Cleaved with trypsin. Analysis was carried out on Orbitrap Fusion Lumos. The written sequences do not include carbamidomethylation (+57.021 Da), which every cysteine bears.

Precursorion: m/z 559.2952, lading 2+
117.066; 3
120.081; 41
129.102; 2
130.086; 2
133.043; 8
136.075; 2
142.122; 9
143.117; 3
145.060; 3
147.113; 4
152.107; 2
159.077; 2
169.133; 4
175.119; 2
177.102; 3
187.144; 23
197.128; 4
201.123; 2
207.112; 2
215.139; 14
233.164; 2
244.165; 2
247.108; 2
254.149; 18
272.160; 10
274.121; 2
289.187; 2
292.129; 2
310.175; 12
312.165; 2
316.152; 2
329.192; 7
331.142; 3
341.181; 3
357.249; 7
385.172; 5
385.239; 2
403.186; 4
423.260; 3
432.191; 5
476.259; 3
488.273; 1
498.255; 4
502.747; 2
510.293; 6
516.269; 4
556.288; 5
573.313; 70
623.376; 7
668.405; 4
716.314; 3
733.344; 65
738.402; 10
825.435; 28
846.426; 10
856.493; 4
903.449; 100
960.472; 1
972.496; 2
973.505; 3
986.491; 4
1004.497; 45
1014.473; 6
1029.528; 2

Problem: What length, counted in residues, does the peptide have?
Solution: It contains 10 residues.

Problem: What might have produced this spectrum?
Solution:
* ITGLCPFGPR (secure)

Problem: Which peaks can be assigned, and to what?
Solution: 120.081: imm. F, 133.043: imm. C(cam), 159.077: internal TG, 175.119: y1, 187.144: a2, 197.128: b2-H2O, 215.139: b2, 244.165: a3, 254.149: b3-H2O, 272.160: b3, 274.121: internal LC, 312.165: y3-NH3, 329.192: y3, 331.142: internal GLC, 432.191: internal TGLC, 476.259: y4, 502.747: y9^2, 556.288: y5-NH3, 573.313: y5, 716.314: y6-NH3, 733.344: y6, 903.449: y8, 986.491: y9-H2O, 1004.497: y9

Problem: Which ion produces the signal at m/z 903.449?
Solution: Peak m/z 903.449 -> y8: the last 8 residues (GLCPFGPR), charge 1+.

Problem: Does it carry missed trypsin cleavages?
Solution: Count: 0.

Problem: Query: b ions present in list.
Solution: b2 and b3.

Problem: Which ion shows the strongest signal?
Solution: Ion y8 is the peak at m/z 903.449: the last 8 residues (GLCPFGPR), charge 1+.